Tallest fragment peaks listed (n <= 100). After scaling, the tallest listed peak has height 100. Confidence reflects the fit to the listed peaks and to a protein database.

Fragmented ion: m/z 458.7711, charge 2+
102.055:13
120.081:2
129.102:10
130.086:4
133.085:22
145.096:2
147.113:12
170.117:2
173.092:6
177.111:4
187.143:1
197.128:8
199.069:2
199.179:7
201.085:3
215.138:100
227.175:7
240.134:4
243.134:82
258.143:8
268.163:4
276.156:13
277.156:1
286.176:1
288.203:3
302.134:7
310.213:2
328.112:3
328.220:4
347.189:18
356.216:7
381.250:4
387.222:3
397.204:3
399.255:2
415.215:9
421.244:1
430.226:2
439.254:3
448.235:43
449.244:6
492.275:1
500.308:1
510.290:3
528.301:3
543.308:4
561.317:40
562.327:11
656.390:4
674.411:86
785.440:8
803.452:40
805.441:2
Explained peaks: y1 +K 147.113, y2 +E 276.156, y3 +A 347.189, y4 +T 448.235, y5 +L 561.317, y6 +I 674.411, y7 +E 803.452, b2 +LE 243.134, b3 +I 356.216, y1-H2O 129.102, y1-NH3 130.086, y2-H2O 258.143, y4-H2O 430.226, y5-H2O 543.308, y6-H2O 656.390, y7-H2O 785.440, a2 215.138, a3 328.220, int TA-CO 145.096, int TA 173.092, int IL-CO 199.179, int AE 201.085, int IL 227.175, int LTA-H2O 268.163, int LTA 286.176, int TAE 302.134, int LTAE 415.215, imm E 102.055
Peptide call: LEILTAEK (confidence 0.99)
Modified residues: none
Molecular formula: C41H73N9O14
Calculated monoisotopic mass: 915.5277 Da
Error: -0.1 ppm
Bonds covered: 7 of 7

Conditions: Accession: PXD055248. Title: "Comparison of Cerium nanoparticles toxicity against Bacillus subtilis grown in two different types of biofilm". Sample organism: Bacillus subtilis. The sample: strain: NCIB3610. The enzyme used for digestion was trypsin. Measured on Q Exactive.